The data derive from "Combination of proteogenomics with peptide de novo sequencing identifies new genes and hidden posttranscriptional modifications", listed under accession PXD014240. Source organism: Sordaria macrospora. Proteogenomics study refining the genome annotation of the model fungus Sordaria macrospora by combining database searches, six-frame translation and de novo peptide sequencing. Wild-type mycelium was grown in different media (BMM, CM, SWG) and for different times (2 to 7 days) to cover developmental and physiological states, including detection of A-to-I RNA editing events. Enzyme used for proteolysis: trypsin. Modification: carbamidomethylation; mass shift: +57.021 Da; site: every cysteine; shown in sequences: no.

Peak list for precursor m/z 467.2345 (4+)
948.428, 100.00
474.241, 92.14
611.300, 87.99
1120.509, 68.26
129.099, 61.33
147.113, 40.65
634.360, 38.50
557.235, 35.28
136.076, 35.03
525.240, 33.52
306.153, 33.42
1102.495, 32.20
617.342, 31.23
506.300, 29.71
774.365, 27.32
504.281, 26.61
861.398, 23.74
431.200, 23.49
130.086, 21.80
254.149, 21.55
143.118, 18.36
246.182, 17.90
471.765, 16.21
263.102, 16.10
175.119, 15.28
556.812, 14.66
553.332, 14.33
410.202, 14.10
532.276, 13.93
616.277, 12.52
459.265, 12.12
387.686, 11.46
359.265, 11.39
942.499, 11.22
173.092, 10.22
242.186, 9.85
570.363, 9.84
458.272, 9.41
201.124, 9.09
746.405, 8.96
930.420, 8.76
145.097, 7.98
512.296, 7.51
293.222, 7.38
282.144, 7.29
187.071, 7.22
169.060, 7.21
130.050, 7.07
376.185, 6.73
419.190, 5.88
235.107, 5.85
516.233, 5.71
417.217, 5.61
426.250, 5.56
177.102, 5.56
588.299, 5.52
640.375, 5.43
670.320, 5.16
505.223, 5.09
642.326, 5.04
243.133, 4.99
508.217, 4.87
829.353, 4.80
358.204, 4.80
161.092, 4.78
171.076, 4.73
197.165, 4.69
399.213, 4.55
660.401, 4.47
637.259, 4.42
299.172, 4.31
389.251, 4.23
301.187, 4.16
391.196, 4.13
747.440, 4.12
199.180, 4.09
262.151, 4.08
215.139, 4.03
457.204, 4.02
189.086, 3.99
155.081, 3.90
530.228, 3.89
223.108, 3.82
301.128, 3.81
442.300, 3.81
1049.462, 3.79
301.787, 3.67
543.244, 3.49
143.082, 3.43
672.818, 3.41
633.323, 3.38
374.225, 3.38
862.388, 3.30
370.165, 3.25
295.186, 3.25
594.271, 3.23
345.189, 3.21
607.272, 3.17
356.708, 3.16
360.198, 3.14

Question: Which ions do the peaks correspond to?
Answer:
ion	m/z
y1	175.119
y3	417.217
y4	474.241
y5	611.300
y5^2	306.153
y6	774.365
y6^2	387.686
y7	861.398
y7^2	431.200
y8	948.428
y9	1049.462
y9^2	525.240
y10	1120.509
b2	242.186
b3	389.251
b4	504.281
b6	746.405
y5-NH3	594.271
y8-H2O	930.420
y9-H2O^2	516.233
y10-H2O	1102.495
y11-H2O^2	616.277
y12-H2O^2	672.818
int(AT-CO)	145.097
int(AT-H2O)	155.081
int(TS-CO)	161.092
int(TS-H2O)	171.076
int(AT)	173.092
int(TS)	189.086
int(LE-CO)	215.139
int(FD-CO)	235.107
int(LE)	243.133
int(FD)	263.102
int(YH)	301.128
int(FDL)	376.185
int(KFD)	391.196
imm. Y	136.076

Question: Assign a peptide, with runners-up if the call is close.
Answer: LKFDLEATSSYHGNQR
Certainty: high, 99%

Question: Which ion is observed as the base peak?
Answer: The identity of the m/z 948.428 peak is y8: the last 8 residues (SSYHGNQR), charge 1+.

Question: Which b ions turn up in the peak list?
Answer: b2, b3, b4 and b6.

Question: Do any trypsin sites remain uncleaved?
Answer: 1 altogether: after K2.